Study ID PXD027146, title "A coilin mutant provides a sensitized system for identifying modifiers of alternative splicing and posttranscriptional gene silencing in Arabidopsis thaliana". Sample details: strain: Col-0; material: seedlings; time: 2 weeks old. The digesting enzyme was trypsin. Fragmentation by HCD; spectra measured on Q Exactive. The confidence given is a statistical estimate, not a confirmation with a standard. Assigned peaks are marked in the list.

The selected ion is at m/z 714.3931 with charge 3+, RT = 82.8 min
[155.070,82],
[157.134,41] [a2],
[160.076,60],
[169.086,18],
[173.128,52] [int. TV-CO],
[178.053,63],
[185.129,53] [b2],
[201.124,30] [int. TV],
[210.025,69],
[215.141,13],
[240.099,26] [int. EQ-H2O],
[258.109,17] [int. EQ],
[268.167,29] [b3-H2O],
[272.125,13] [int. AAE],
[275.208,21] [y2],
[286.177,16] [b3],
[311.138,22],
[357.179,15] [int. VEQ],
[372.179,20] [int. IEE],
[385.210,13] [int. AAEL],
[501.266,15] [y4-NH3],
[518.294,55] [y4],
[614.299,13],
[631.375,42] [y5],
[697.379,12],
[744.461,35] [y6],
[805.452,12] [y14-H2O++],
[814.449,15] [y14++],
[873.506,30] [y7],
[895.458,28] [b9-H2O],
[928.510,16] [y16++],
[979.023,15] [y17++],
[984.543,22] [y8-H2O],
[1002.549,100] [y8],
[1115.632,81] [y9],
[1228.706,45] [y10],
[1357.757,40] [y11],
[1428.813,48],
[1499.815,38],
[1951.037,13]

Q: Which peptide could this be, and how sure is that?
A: IATVEQAAELIEELINEKK
Conf.: very high, 99%

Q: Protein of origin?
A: Acyl carrier protein 1, chloroplastic (ACP1, P11829), residues 119 to 137.

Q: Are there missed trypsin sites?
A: 1 in total, after K18.

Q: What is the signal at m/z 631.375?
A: The peak at m/z 631.375 comes from y5, that is, the last 5 residues (INEKK), charge 1+.

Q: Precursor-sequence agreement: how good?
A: Against the calculated m/z of 714.3948, the error is -2.4 ppm.